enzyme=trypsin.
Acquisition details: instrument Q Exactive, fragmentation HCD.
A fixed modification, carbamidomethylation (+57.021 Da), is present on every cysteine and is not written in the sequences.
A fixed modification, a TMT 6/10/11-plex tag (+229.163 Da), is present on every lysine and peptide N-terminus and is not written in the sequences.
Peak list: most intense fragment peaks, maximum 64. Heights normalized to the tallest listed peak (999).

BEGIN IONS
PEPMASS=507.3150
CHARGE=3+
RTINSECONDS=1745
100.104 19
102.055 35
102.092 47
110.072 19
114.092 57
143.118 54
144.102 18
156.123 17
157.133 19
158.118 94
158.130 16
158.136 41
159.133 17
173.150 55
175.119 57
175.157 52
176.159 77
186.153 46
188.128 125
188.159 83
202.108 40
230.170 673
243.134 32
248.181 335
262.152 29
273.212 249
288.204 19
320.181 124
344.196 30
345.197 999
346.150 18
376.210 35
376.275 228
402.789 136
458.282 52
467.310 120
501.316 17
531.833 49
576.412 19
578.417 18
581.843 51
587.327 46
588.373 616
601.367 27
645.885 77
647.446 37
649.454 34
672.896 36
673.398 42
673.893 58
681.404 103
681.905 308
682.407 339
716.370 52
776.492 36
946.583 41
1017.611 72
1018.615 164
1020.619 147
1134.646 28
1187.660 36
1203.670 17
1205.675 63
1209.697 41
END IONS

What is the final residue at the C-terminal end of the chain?
Lysine (K)

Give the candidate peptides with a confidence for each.
N(deam)LEEAKK
Reliability: 0.98

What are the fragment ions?
y1 +K 376.275 | y3(2+) +AK 402.789 | y4(2+) +E 467.310 | y5(2+) +E 531.833 | y6(2+) +L 588.373 | b1 +N(deam) 345.197 | b2 +L 458.282 | b3 +E 587.327 | b4 +E 716.370 | parent-H2O(3+) 501.316 | immonium E 102.055 | whole tag 230.170